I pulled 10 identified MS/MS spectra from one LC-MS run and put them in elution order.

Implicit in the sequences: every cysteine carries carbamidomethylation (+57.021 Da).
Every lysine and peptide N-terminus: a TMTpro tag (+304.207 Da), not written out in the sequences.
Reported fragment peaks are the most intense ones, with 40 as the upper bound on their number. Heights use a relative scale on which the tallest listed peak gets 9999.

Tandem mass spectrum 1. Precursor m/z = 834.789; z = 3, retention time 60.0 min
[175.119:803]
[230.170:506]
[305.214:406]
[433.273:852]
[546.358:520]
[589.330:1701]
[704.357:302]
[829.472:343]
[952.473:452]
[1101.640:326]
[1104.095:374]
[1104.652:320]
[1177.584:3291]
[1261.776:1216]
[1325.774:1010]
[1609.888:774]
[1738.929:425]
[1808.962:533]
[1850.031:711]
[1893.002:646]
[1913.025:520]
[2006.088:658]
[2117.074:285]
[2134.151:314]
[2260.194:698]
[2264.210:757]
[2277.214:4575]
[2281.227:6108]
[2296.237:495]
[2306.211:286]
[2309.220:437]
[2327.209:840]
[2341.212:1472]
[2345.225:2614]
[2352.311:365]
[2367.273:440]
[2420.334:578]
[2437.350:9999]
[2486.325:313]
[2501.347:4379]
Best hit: QLM[+15.9949]AEKPQFTDVVSER (confidence 99%)
Intensity explained: 27% | Bonds covered: 9 of 15 | Residues the ladder does not order: M3-A4, P7-Q8, F9-T10, V12-E15
Peaks accounted for: 175.119 is y1, 589.330 is y5, 704.357 is y6, 952.473 is y8, 1177.584 is y10, 1609.888 is y11, 1738.929 is y12, 433.273 is b1, 546.358 is b2, 1325.774 is b6, 1893.002 is y14-CH4SO, 2006.088 is y15-CH4SO, 829.472 is b5-CH4SO, 1261.776 is b6-CH4SO, 1850.031 is b11-CH4SO, 305.214 is cleaved tag

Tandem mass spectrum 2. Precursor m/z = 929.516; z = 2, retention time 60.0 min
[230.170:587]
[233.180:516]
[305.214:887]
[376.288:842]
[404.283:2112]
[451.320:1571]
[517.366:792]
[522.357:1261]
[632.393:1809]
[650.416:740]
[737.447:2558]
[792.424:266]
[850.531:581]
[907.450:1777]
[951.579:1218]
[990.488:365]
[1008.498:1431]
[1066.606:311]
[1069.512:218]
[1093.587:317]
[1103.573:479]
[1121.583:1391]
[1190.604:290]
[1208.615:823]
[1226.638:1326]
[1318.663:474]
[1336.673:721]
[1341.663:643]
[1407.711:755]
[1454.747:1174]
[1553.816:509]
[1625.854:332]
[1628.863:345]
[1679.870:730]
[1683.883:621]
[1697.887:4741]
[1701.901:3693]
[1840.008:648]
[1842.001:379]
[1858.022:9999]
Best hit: VLDCDTISQAK (confidence 99%)
Intensity explained: 73% | Bonds covered: 10 of 10 | From protein: Plexin-B1 (Plxnb1, D3ZDX5) | Protein's organism: Rattus norvegicus | Residues the ladder does not order: none
Peaks accounted for: 451.320 is y1, 522.357 is y2, 650.416 is y3, 737.447 is y4, 850.531 is y5, 951.579 is y6, 1066.606 is y7, 1226.638 is y8, 1341.663 is y9, 1454.747 is y10, 404.283 is b1, 517.366 is b2, 632.393 is b3, 792.424 is b4, 907.450 is b5, 1008.498 is b6, 1121.583 is b7, 1208.615 is b8, 1336.673 is b9, 1407.711 is b10, 990.488 is b6-H2O, 1103.573 is b7-H2O, 1190.604 is b8-H2O, 1318.663 is b9-H2O, 376.288 is a1, 1093.587 is a7, 1858.022 is p, 305.214 is cleaved tag

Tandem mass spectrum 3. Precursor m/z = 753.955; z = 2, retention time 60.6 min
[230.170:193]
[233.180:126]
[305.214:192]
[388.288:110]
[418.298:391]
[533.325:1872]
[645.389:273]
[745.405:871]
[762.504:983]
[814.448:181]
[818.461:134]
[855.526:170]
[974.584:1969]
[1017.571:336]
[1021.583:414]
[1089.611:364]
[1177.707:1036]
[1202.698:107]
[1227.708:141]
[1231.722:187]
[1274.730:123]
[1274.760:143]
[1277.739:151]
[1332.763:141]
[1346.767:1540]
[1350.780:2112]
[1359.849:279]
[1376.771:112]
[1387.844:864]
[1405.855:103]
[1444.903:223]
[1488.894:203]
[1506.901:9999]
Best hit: LDPDKPLT (confidence 99%)
Intensity explained: 75% | Bonds covered: 6 of 7 | From protein: Acyl-coenzyme A thioesterase THEM4 (Them4, Q566R0) | Protein's organism: Rattus norvegicus | Residues the ladder does not order: P3-D4
Peaks accounted for: 762.504 is y4, 974.584 is y6, 1089.611 is y7, 418.298 is b1, 533.325 is b2, 745.405 is b4, 1177.707 is b5, 1274.760 is b6, 1387.844 is b7, 1359.849 is a7, 1506.901 is p, 645.389 is PDK internal, 855.526 is PDKPL internal, 305.214 is cleaved tag

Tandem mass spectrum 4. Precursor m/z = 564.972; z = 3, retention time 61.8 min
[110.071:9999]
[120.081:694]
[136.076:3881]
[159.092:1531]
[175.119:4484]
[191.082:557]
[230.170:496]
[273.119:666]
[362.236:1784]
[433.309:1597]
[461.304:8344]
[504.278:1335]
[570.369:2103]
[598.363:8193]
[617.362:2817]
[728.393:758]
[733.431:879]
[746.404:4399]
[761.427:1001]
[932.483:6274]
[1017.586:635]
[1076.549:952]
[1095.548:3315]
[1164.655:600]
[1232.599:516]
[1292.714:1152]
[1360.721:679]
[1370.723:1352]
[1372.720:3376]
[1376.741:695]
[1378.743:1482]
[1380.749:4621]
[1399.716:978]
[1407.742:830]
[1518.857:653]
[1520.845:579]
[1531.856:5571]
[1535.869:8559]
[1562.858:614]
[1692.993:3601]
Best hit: GVHYWELTIDR (confidence 99%)
Intensity explained: 63% | Bonds covered: 8 of 10 | From protein: E3 ubiquitin-protein ligase TRIM9 (Trim9, Q91ZY8) | Protein's organism: Rattus norvegicus | Residues the ladder does not order: T8-D10
Peaks accounted for: 175.119 is y1, 504.278 is y4, 617.362 is y5, 746.404 is y6, 932.483 is y7, 1095.548 is y8, 1232.599 is y9, 362.236 is b1, 461.304 is b2, 598.363 is b3, 761.427 is b4, 1076.549 is b6, 273.119 is y2-NH3, 728.393 is y6-H2O, 433.309 is a2, 570.369 is a3, 733.431 is a4, 110.071 is imm. H, 136.076 is imm. Y, 159.092 is imm. W

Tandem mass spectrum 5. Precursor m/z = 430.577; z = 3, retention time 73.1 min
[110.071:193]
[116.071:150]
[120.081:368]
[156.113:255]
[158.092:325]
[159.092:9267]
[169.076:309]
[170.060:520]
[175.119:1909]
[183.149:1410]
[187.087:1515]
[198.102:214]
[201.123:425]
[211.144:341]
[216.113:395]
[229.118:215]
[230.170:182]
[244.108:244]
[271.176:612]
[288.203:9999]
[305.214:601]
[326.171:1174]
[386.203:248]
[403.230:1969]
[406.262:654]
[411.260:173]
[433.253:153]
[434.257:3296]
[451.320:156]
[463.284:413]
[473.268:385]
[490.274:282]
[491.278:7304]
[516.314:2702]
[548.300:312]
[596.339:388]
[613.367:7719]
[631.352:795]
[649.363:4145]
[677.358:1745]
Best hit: EGWPLDIR (confidence 99%)
Intensity explained: 91% | Bonds covered: 7 of 7 | From protein: Aconitate hydratase, mitochondrial (Aco2, Q9ER34) | Protein's organism: Rattus norvegicus | Residues the ladder does not order: none
Peaks accounted for: 175.119 is y1, 288.203 is y2, 403.230 is y3, 516.314 is y4, 613.367 is y5, 434.257 is b1, 491.278 is b2, 677.358 is b3, 158.092 is y1-NH3, 271.176 is y2-NH3, 386.203 is y3-NH3, 596.339 is y5-NH3, 473.268 is b2-H2O, 406.262 is a1, 463.284 is a2, 649.363 is a3, 183.149 is PL-CO internal, 201.123 is LD-CO internal, 211.144 is PL internal, 216.113 is GW-CO internal, 229.118 is LD internal, 244.108 is GW internal, 326.171 is PLD internal, 159.092 is imm. W, 305.214 is cleaved tag

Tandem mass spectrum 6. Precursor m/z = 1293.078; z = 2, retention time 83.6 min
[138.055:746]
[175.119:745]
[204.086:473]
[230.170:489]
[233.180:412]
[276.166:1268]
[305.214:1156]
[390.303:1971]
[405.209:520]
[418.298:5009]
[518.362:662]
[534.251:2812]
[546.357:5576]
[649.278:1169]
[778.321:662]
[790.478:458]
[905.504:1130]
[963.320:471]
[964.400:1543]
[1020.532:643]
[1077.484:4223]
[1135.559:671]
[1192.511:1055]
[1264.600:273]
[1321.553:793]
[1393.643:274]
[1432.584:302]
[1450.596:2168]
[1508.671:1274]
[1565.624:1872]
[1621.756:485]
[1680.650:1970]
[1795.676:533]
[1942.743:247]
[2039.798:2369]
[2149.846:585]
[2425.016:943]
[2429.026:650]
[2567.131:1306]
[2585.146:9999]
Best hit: IQPFDDDEEDIWEDEETR (confidence 99%)
Intensity explained: 91% | Bonds covered: 17 of 17 | From protein: Protein phosphatase 6, regulatory subunit 2 (Ppp6r2, A0A0G2JV49) | Protein's organism: Rattus norvegicus | Residues the ladder does not order: none
Peaks accounted for: 175.119 is y1, 276.166 is y2, 405.209 is y3, 534.251 is y4, 649.278 is y5, 778.321 is y6, 964.400 is y7, 1077.484 is y8, 1192.511 is y9, 1321.553 is y10, 1450.596 is y11, 1565.624 is y12, 1680.650 is y13, 1795.676 is y14, 1942.743 is y15, 2039.798 is y16, 418.298 is b1, 546.357 is b2, 790.478 is b4, 905.504 is b5, 1020.532 is b6, 1135.559 is b7, 1264.600 is b8, 1393.643 is b9, 1508.671 is b10, 1621.756 is b11, 1432.584 is y11-H2O, 2149.846 is y17-H2O, 390.303 is a1, 518.362 is a2, 2585.146 is p, 305.214 is cleaved tag

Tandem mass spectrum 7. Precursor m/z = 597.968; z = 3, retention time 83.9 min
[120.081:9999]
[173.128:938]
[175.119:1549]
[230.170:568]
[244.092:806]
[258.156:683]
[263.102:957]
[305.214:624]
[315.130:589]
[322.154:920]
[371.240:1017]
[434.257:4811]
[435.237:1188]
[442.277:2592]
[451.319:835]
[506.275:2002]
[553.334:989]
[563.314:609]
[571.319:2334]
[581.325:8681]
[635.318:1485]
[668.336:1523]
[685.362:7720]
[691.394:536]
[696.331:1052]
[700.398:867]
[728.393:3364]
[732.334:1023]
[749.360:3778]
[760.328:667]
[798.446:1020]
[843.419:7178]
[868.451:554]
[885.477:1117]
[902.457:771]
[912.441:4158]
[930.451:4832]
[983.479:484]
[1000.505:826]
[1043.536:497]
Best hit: EFFDSLNEAIM[+15.9949]R (confidence 99%)
Intensity explained: 92% | Bonds covered: 11 of 11 | From protein: Excitatory amino acid transporter 1 (Slc1a3, P24942) | Protein's organism: Rattus norvegicus | Residues the ladder does not order: none
Peaks accounted for: 175.119 is y1, 322.154 is y2, 435.237 is y3, 506.275 is y4, 635.318 is y5, 749.360 is y6, 434.257 is b1, 581.325 is b2, 728.393 is b3, 843.419 is b4, 930.451 is b5, 1043.536 is b6, 258.156 is y2-CH4SO, 371.240 is y3-CH4SO, 442.277 is y4-CH4SO, 571.319 is y5-CH4SO, 685.362 is y6-CH4SO, 732.334 is y6-NH3, 798.446 is y7-CH4SO, 885.477 is y8-CH4SO, 1000.505 is y9-CH4SO, 563.314 is b2-H2O, 912.441 is b5-H2O, 553.334 is a2, 700.398 is a3, 902.457 is a5, 244.092 is NE internal, 263.102 is FD internal, 315.130 is NEA internal, 120.081 is imm. F, 305.214 is cleaved tag

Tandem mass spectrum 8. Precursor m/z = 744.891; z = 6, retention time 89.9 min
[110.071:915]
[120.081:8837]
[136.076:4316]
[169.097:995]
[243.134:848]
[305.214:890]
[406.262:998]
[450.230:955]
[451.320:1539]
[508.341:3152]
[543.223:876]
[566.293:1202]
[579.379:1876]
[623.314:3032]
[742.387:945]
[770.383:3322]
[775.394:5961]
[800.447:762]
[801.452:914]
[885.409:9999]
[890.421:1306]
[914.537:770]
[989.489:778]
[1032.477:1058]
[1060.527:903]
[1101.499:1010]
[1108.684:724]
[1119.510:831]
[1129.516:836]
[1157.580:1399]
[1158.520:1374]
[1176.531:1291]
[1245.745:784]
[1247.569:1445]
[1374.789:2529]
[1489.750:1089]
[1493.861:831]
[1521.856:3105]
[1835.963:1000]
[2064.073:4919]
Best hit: EKLEHEFPGCLDICGEGTPQVTGFFEVTVAGK (confidence 90%)
Intensity explained: 42% | Bonds covered: 9 of 31 | From protein: Selenoprotein W (Selenow, P63301) | Protein's organism: Rattus norvegicus | Residues the ladder does not order: E1-E4, P8-C10, L11-D12, I13-V29
Peaks accounted for: 451.320 is y1, 508.341 is y2, 579.379 is y3, 1108.684 is b4, 1245.745 is b5, 1374.789 is b6, 1521.856 is b7, 1835.963 is b10, 2064.073 is b12, 801.452 is b8-NH3++, 406.262 is a1, 1493.861 is a7, 543.223 is EHEF internal, 110.071 is imm. H, 120.081 is imm. F, 305.214 is cleaved tag

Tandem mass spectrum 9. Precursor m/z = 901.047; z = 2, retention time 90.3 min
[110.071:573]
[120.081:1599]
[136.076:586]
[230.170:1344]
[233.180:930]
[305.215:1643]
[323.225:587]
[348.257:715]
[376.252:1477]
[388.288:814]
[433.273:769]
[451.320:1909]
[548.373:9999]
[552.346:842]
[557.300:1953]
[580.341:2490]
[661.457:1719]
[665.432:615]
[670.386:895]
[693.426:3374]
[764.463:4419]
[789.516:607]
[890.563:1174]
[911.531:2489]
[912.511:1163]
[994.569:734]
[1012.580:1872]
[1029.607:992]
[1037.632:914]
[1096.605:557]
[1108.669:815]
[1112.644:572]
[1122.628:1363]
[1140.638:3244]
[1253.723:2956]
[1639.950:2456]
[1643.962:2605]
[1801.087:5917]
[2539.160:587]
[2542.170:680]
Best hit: AGFLAFTQLPK (confidence 99%)
Intensity explained: 76% | Bonds covered: 10 of 10 | From protein: DnaJ heat shock protein family (Hsp40) member C13 (Dnajc13, A0A8I6AFJ7) | Protein's organism: Rattus norvegicus | Residues the ladder does not order: none
Peaks accounted for: 451.320 is y1, 548.373 is y2, 661.457 is y3, 789.516 is y4, 890.563 is y5, 1037.632 is y6, 1108.669 is y7, 376.252 is b1, 433.273 is b2, 580.341 is b3, 693.426 is b4, 764.463 is b5, 911.531 is b6, 1012.580 is b7, 1140.638 is b8, 1253.723 is b9, 994.569 is b7-H2O, 1122.628 is b8-H2O, 348.257 is a1, 552.346 is a3, 665.432 is a4, 1112.644 is a8, 1801.087 is p, 120.081 is imm. F, 305.215 is cleaved tag

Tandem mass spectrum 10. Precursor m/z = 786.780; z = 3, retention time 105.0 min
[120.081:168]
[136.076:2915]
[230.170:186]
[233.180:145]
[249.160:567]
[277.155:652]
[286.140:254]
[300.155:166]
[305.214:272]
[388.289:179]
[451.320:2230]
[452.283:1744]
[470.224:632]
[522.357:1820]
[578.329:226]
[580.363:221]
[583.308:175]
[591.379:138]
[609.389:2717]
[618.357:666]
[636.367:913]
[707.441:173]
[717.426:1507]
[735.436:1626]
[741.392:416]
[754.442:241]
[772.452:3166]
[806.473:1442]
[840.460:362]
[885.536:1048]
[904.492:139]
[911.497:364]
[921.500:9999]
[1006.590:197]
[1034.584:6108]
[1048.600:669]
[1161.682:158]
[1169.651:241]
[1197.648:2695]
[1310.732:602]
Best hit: FPSVADLYLYLYSAK (confidence 99%)
Intensity explained: 95% | Bonds covered: 13 of 14 | From protein: Glycine--tRNA ligase (Gars1, Q5I0G4) | Protein's organism: Rattus norvegicus | Residues the ladder does not order: P2-S3
Peaks accounted for: 451.320 is y1, 522.357 is y2, 609.389 is y3, 772.452 is y4, 885.536 is y5, 1048.600 is y6, 1161.682 is y7, 452.283 is b1, 636.367 is b3, 735.436 is b4, 806.473 is b5, 921.500 is b6, 1034.584 is b7, 1197.648 is b8, 1310.732 is b9, 591.379 is y3-H2O, 754.442 is y4-H2O, 618.357 is b3-H2O, 717.426 is b4-H2O, 707.441 is a4, 1006.590 is a7, 1169.651 is a8, 249.160 is LY-CO internal, 277.155 is LY internal, 286.140 is VAD internal, 300.155 is ADL internal, 470.224 is PSVAD internal, 583.308 is PSVADL internal, 120.081 is imm. F, 136.076 is imm. Y, 305.214 is cleaved tag

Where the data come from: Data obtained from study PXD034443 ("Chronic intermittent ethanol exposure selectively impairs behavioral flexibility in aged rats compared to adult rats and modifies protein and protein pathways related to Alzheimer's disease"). The sample analysed here came from Rattus norvegicus. Experimental condition: material: hippocampus; time: aged (70 weeks old at start); tmt mix: ethanol gavage and water gavage rats; fraction: 2. The peptides come from proteins digested with trypsin. MS/MS acquired on Q Exactive HF.